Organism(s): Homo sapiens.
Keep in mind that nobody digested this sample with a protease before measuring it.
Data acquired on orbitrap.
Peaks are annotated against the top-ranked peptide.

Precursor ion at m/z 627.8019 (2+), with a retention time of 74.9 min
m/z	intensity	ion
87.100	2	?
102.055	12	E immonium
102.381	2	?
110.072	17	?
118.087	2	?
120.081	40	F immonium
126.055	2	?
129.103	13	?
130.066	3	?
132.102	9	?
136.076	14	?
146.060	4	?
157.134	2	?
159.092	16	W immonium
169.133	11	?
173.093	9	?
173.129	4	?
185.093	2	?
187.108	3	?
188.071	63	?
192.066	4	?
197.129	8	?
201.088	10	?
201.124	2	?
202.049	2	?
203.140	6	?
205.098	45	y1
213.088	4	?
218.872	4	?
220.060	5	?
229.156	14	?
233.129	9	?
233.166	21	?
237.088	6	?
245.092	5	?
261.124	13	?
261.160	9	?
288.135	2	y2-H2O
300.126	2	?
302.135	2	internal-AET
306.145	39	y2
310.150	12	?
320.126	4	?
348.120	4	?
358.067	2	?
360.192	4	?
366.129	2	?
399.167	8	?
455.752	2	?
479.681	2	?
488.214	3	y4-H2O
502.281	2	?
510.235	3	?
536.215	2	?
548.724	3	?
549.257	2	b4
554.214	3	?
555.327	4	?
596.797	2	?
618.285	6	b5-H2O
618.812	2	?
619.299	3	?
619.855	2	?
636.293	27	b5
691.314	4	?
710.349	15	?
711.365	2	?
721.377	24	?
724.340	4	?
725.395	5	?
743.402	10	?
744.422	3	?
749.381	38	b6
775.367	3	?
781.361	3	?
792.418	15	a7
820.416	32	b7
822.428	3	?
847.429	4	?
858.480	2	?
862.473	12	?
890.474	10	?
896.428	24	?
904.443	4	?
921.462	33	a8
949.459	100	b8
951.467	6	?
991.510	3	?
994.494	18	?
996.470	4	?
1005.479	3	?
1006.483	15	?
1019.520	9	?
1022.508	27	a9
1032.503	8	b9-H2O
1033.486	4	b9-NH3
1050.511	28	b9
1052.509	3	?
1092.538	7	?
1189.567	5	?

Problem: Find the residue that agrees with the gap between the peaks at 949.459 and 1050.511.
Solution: Peak-to-peak difference 101.052; matches threonine (T), residue mass 101.048.

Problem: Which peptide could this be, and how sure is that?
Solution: RMFNSIAETW - 99%

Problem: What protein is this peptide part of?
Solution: Protein FAN (NSMAF, Q92636), residues 423 to 432.

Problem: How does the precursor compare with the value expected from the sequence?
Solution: Theoretical m/z 627.8004; mass error +2.4 ppm.

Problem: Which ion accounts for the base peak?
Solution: m/z 949.459 is b8: the first 8 residues (RMFNSIAE), charge 1+.